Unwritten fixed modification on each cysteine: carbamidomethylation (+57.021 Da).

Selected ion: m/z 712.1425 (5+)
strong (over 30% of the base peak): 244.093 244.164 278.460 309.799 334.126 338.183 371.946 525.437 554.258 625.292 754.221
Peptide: ENILVSLGAVGEGFHNYHHTFPFDYSASEYR
Estimated confidence: 0.60
Alternative assignments: -
Measured neutral mass: 3555.676 Da
What each peak is: 554.258: y4, 338.183: y2, 625.292: y5, 244.093: b2

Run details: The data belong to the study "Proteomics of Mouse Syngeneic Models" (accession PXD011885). The origin of the sample is Mus musculus. Conditions of this sample: strain: RENCA; tumor type: renal cancer; extract: membrane-enriched fraction. Proteolysis: trypsin. Spectra from Q Exactive, fragmentation method HCD.